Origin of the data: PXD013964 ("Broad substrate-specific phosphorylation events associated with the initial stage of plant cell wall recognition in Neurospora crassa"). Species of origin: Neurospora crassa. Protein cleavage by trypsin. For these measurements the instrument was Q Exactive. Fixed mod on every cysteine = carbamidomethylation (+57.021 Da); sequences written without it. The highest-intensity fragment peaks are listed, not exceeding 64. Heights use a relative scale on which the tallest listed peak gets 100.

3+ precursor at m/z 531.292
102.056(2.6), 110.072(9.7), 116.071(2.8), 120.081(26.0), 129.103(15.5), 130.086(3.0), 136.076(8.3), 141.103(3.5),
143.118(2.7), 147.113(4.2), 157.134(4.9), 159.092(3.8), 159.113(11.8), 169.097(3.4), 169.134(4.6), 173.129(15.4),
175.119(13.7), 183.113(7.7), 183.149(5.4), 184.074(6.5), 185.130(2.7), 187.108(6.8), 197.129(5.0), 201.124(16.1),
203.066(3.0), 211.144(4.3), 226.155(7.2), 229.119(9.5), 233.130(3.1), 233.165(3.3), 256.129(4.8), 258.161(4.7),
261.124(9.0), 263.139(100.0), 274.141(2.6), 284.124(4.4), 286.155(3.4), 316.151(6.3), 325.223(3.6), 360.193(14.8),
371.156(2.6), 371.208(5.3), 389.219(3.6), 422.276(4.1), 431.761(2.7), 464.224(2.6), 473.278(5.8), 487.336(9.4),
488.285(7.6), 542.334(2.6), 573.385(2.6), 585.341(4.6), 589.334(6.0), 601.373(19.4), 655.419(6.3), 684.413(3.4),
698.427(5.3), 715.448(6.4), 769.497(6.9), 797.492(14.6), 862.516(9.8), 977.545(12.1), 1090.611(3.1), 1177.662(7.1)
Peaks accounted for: {"120.081": "imm(F)", "175.119": "y1+", "201.124": "a2+", "229.119": "b2+", "256.129": "internal-SVS-H2O", "274.141": "internal-SVS", "316.151": "b3+", "431.761": "y7++", "487.336": "y4+", "585.341": "y5-NH3+", "589.334": "y10++", "698.427": "y6-NH3+", "715.448": "y6+", "862.516": "y7+", "977.545": "y8+", "1177.662": "y10+"}
Call: IDSVSLDFLDKLAR - 99%
Modified residues: none
Formula: C71H118N18O23
Calculated mass: 1590.8617 Da
Explained intensity: 27%
Protein: GTP-binding protein 1 (NCU01183, Q1K853)
Location: 253-266
Taxon: Neurospora crassa
Residues whose order the peaks leave open: I1-D2, S5-L6, L9-D10, K11-A13